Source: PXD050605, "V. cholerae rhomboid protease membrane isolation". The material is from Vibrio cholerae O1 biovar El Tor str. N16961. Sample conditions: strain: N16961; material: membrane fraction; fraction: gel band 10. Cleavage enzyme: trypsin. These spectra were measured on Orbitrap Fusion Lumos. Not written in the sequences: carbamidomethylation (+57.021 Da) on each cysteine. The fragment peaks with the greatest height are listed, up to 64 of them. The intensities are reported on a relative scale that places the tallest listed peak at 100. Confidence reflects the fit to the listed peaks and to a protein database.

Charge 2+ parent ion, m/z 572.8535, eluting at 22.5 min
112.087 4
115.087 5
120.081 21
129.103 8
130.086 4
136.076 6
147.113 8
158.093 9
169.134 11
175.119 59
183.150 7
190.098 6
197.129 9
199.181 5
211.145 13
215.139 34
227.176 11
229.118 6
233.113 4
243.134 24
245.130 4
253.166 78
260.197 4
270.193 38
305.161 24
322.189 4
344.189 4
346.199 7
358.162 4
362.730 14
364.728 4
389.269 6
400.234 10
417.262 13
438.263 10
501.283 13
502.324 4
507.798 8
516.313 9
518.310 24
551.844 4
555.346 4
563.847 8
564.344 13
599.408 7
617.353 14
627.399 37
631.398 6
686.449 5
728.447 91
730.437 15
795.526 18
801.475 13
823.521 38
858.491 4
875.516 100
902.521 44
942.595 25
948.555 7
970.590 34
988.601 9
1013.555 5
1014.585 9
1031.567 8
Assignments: {"y1 +R": 175.12, "y2 +F": 322.19, "y4 +PV": 518.31, "y5 +L": 631.40, "y6 +P": 728.45, "y6^2": 364.73, "y7 +F": 875.52, "y7^2": 438.26, "y8^2 +R": 516.31, "b2 +LR": 270.19, "b3 +F": 417.26, "b5 +PL": 627.40, "b6^2 +P": 362.73, "b7 +V": 823.52, "b8 +F": 970.59, "y1-NH3": 158.09, "y2-NH3": 305.16, "y4-NH3": 501.28, "y7-NH3": 858.49, "y8-NH3": 1014.59, "y8-NH3^2": 507.80, "b2-NH3": 253.17, "b3-NH3": 400.23, "a3": 389.27, "a5": 599.41, "a7": 795.53, "a8": 942.60, "precursor-H2O^2": 563.85, "precursor-NH3^2": 564.34, "int. PV-CO": 169.13, "int. PL-CO": 183.15, "int. PV": 197.13, "int. PL": 211.15, "int. FP": 245.13, "imm R-NH3": 112.09, "imm F": 120.08}
Call: LRFPLPVFR, very high, 99%
Modified residues: none; Formula: C57H89N15O10; Theoretical neutral mass: 1143.6917 Da; Matched intensity: 74%; Source protein: Iron-containing alcohol dehydrogenase family protein RfbM (VC_0250, Q9KVA0); Neutral mass: 1143.692 Da